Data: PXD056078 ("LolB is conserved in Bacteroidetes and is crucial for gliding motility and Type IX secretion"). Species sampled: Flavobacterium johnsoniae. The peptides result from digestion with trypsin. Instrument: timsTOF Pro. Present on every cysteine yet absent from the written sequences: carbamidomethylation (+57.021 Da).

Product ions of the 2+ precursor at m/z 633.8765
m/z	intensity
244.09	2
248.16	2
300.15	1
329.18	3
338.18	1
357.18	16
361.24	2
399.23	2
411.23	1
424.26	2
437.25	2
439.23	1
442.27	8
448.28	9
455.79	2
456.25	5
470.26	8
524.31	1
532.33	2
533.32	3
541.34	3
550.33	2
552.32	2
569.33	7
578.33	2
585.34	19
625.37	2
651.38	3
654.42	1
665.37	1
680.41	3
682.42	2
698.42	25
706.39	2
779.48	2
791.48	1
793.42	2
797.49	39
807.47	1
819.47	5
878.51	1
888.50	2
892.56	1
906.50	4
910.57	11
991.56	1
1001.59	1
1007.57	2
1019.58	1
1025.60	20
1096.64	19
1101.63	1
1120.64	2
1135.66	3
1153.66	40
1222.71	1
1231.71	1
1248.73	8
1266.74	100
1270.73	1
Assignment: LGADIVIHSLTK (confidence 99%)
Molecular formula: C57H99N15O17
Intensity explained: 88%
Backbone bonds with an ion: 11 of 11
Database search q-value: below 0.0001
Measured neutral mass: 1265.738 Da
Residues the ladder does not order: none
Fragment assignments: {"GAD internal": 244.09, "y2": 248.16, "a4": 329.18, "IHS internal": 338.18, "b4": 357.18, "y3": 361.24, "VIHS internal": 437.25, "a5": 442.27, "y4": 448.28, "y8++": 455.79, "b5": 470.26, "a6": 541.34, "b6": 569.33, "y5": 585.34, "a7": 654.42, "y6-H2O": 680.41, "b7": 682.42, "y6": 698.42, "y7-H2O": 779.48, "a8": 791.48, "y7": 797.49, "b8": 819.47, "a9": 878.51, "b9-H2O": 888.50, "y8-H2O": 892.56, "b9": 906.50, "y8": 910.57, "b10-H2O": 1001.59, "b10": 1019.58, "y9": 1025.60, "y10": 1096.64, "b11": 1120.64, "y11-H2O": 1135.66, "y11": 1153.66, "precursor": 1266.74}